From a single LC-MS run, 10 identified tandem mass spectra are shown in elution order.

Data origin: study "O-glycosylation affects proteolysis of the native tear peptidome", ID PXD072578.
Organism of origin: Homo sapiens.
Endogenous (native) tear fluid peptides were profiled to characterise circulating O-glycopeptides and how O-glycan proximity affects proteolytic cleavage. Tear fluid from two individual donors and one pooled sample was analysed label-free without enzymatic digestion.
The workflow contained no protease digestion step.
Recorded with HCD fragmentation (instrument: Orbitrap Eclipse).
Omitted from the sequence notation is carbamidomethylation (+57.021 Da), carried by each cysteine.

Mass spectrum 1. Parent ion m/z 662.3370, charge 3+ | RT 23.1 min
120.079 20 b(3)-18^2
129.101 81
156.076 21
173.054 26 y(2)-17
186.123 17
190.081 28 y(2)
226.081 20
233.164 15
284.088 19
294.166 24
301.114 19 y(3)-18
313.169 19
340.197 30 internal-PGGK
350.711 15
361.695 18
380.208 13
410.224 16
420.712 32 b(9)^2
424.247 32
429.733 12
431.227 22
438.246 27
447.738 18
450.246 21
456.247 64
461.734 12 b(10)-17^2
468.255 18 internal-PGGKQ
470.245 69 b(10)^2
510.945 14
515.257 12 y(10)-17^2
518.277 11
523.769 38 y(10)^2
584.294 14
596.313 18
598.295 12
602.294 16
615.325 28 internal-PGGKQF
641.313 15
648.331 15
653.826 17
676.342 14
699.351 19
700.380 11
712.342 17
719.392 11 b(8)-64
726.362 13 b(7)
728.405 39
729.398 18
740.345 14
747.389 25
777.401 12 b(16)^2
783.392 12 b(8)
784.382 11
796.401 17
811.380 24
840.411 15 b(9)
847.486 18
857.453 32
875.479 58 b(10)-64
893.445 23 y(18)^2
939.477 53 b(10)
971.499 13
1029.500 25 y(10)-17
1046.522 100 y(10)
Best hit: KAGKGM[Oxidation]HGGVPGGKQFIENG [very likely]
Error: -2.9 ppm; Backbone bonds with an ion: 7 of 19; Taxon: Homo sapiens; Order not shown by the fragments: K1-A2, G3-H7, P11-F16, I17-E18, N19-G20

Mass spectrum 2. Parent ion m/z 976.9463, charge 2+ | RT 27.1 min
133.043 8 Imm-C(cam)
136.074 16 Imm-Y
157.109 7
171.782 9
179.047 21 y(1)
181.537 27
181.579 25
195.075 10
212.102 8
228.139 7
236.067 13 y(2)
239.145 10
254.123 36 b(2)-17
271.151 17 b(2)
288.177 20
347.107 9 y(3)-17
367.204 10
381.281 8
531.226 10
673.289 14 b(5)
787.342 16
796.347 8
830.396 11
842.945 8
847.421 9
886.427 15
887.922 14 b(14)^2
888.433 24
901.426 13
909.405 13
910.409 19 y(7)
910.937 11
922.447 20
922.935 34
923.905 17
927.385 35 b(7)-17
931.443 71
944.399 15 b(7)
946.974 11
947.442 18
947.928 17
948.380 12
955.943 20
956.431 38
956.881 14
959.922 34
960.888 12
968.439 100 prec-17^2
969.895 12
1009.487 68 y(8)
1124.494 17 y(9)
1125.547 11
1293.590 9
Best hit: NRCQNRDVRQYVQGC [near certain]
Error: -3.7 ppm; Backbone bonds with an ion: 7 of 14; Taxon: Homo sapiens; Order not shown by the fragments: N1-R2, C3-N5, R9-Q13

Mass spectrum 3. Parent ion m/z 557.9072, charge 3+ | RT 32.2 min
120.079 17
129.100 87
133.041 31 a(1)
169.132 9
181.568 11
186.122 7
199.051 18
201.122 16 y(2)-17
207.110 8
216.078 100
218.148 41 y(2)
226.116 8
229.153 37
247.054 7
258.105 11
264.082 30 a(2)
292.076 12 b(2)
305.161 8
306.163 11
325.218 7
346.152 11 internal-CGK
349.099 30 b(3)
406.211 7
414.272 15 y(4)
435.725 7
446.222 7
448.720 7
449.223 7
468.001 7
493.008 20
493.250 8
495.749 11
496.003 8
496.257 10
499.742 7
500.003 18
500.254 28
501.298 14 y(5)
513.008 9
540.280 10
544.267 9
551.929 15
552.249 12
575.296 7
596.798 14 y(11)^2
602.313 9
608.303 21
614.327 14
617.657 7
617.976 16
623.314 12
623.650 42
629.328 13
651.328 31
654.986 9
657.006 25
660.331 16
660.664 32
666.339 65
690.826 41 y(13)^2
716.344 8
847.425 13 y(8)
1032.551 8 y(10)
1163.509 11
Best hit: CMGMCGKSCVSPVKA [near certain]
Error: -4.4 ppm; Backbone bonds with an ion: 8 of 14; Taxon: Homo sapiens; Order not shown by the fragments: C1-M2, G6-K7, S8-V10, P12-V13, K14-A15

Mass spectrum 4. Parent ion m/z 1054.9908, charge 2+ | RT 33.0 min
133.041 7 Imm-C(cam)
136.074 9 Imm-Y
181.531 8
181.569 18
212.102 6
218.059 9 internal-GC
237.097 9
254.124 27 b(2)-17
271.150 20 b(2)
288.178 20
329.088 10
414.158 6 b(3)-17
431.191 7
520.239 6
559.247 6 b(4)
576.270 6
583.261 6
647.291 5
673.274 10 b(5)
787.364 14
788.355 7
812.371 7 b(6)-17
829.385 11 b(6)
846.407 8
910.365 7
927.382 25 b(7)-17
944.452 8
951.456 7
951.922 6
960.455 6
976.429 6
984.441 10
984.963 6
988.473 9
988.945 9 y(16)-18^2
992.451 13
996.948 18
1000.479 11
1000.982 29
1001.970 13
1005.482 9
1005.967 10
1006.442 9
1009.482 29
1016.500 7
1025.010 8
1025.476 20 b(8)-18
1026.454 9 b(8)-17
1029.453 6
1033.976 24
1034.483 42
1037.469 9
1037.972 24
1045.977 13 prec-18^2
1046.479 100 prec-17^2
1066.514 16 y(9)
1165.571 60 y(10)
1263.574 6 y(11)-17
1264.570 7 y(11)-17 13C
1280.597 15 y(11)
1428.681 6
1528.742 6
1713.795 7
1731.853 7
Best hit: NRCQNRDVRQYVQGCGV [very likely]
Error: -3.9 ppm; Backbone bonds with an ion: 6 of 16; Taxon: Homo sapiens; Order not shown by the fragments: N1-R2, C3-Q4, R9-V17

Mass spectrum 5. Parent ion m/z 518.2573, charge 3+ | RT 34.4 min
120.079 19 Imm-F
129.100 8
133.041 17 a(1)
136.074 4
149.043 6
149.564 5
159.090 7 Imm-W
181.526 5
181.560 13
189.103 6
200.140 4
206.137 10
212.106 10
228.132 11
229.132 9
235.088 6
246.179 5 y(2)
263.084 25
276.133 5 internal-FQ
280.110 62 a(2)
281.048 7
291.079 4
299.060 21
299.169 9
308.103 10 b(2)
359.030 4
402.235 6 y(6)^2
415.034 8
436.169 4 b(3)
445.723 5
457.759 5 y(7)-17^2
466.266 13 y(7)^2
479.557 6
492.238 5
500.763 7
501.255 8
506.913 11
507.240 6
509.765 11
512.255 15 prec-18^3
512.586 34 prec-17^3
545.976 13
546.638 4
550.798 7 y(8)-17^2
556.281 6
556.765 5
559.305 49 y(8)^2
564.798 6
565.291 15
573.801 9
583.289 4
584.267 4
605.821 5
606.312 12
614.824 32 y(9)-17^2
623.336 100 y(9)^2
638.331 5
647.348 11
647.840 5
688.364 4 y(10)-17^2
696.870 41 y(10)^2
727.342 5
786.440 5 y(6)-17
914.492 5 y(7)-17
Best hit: CFQWQRNMRKV [near certain]
Error: -3.2 ppm; Backbone bonds with an ion: 6 of 10; Taxon: Homo sapiens; Order not shown by the fragments: R6-R9, K10-V11

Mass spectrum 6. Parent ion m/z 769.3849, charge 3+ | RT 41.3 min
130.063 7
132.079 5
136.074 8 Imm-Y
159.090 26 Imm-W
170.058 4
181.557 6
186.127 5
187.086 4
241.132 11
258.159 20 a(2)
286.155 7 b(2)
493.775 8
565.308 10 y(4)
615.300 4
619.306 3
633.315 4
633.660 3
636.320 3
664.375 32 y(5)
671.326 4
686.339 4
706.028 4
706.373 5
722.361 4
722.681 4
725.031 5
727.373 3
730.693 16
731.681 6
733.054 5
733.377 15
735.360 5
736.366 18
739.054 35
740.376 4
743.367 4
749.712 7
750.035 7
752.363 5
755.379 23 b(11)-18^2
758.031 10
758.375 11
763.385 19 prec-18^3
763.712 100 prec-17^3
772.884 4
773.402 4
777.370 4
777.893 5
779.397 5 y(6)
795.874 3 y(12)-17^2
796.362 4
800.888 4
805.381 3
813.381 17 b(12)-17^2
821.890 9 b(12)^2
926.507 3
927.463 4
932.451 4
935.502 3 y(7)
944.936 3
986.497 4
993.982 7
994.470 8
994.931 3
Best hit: WVAWRNRCQNRDVRQYV [very likely]
Error: -3.1 ppm; Backbone bonds with an ion: 5 of 16; Taxon: Homo sapiens; Order not shown by the fragments: W1-V2, A3-N10, R14-V17

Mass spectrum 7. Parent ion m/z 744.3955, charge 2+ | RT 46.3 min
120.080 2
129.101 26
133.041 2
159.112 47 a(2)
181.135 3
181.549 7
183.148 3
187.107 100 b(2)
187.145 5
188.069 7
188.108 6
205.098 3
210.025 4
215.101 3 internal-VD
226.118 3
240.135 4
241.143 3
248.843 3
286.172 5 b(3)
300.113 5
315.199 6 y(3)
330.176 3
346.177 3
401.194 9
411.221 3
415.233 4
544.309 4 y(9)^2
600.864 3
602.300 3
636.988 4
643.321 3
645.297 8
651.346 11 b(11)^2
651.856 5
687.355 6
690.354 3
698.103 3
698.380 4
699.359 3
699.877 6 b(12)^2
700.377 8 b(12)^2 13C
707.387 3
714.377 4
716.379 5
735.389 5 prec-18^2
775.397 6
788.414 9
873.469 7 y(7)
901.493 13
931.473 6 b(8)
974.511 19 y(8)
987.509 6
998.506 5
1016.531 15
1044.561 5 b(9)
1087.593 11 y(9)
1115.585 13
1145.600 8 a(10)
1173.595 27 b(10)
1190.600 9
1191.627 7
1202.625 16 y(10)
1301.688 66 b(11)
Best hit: SVVDLTCRLEKPA [near certain]
Error: -3.3 ppm; Backbone bonds with an ion: 10 of 12; Taxon: Homo sapiens; Order not shown by the fragments: S1-V2, C7-R8

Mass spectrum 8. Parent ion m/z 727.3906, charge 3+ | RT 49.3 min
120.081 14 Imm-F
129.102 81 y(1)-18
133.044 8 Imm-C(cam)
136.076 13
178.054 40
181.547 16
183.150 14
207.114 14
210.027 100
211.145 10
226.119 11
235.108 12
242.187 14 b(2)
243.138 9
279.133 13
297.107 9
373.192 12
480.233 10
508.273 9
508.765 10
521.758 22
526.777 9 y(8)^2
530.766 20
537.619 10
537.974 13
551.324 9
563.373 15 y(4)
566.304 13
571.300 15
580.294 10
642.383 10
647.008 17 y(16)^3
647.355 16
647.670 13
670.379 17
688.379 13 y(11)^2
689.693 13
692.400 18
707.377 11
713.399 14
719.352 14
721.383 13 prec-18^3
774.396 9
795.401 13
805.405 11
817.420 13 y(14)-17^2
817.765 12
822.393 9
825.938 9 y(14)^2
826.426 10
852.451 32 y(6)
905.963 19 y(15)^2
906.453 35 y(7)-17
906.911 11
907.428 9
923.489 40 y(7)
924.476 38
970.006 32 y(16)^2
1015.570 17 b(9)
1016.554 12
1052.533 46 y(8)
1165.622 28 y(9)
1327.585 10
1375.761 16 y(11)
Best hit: LKKCSTSPLLEACEFLRK [near certain]
Error: +0.3 ppm; Backbone bonds with an ion: 9 of 17; Taxon: Homo sapiens; Order not shown by the fragments: L1-K2, S5-S7, P8-L9, C13-E14, F15-K18

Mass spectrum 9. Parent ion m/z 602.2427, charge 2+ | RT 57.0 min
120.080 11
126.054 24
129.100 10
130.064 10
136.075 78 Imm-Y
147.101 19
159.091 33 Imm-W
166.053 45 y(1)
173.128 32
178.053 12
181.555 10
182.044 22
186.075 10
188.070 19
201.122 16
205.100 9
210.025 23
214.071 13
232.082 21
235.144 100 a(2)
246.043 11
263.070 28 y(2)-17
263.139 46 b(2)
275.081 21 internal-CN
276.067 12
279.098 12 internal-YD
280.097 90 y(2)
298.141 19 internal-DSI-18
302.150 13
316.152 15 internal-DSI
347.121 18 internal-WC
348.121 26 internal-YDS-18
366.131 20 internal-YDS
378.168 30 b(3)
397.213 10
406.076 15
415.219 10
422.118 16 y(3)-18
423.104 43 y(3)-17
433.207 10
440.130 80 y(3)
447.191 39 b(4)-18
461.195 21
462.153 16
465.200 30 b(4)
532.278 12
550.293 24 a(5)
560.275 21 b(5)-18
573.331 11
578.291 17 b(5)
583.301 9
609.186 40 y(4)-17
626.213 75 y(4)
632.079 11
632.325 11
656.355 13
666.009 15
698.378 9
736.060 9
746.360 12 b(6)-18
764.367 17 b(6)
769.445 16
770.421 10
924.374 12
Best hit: VYDSIWCNM[Oxidation] [near certain]
Error: -2.3 ppm; Backbone bonds with an ion: 7 of 8; Taxon: Homo sapiens; Order not shown by the fragments: V1-Y2

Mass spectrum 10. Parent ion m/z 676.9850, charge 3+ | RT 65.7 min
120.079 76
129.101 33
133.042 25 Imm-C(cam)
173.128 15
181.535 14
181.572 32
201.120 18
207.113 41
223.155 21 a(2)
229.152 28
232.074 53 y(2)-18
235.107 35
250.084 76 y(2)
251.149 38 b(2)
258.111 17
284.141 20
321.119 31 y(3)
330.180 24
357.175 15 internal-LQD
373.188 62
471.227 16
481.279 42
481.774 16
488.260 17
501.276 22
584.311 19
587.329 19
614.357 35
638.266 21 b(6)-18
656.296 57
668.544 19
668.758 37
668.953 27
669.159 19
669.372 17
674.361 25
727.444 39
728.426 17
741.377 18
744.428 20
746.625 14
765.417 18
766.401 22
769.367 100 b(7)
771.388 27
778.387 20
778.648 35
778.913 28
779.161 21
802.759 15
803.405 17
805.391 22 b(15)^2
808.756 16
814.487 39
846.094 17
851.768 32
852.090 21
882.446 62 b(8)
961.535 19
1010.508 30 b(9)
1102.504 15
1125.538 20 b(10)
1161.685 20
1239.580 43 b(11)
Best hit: HLSCSALLQDNIADAVACA [near certain]
Error: -3.6 ppm; Backbone bonds with an ion: 9 of 18; Taxon: Homo sapiens; Order not shown by the fragments: H1-L2, S3-L7, I12-A15, C18-A19